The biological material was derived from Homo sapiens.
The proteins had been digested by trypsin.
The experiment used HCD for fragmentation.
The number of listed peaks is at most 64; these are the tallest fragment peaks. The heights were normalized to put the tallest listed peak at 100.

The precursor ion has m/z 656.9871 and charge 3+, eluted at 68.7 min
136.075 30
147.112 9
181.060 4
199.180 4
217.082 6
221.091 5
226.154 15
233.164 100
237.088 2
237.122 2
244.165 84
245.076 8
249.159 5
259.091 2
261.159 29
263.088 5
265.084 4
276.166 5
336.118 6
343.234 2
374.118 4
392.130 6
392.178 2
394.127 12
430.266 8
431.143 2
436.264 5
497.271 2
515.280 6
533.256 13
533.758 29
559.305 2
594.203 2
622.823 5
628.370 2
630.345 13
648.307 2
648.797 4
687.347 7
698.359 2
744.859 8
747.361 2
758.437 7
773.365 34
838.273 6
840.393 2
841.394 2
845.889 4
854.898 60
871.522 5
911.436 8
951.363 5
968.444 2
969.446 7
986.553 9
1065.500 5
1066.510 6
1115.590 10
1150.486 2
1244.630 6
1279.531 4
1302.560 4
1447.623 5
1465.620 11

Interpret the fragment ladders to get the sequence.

At charge 3+, a precursor m/z of 656.9871 gives a neutral mass of 1967.939 Da.

We read the y series from the C-terminus, starting from water plus a proton (19.018):
y1 147.112: +128.094 = K
y2 244.165: +97.053 = P
y3 343.234: +99.069 = V
y4 430.266: +87.032 = S
y5 559.305: +129.039 = E
y6 630.345: +71.040 = A
y7 758.437: +128.092 = K
y8 871.522: +113.085 = L/I
y9 986.553: +115.031 = D
y10 1115.590: +129.037 = E
y11 1244.630: +129.040 = E
What remains between the final y ion and the whole peptide (MH+)? 724.32 = an unassigned stretch

That gives <gap 724.32>EEDLKAESVPK; these steps do not settle the rest. Any L could be I.

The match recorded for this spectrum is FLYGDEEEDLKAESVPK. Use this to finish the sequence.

724.32: FLYGDE, 724.307 by calculation
The whole peptide comes to 1967.936 Da, against 1967.939 measured.

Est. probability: 0.99
Fragment ions: 147.112 y1; 244.165 y2; 343.234 y3; 430.266 y4; 559.305 y5; 630.345 y6; 758.437 y7; 871.522 y8; 436.264 y8 2+; 986.553 y9; 1115.590 y10; 1244.630 y11; 622.823 y11 2+; 687.347 y12 2+; 744.859 y13 2+; 773.365 y14 2+; 854.898 y15 2+; 911.436 y16 2+; 261.159 b2; 226.154 y2-H2O; 845.889 y15-H2O 2+; 233.164 a2; 217.082 ES internal; 221.091 YG internal; 245.076 DE internal; 259.091 EE internal; 336.118 YGD internal; 374.118 DEE internal; 431.143 GDEE internal; 136.075 Y immonium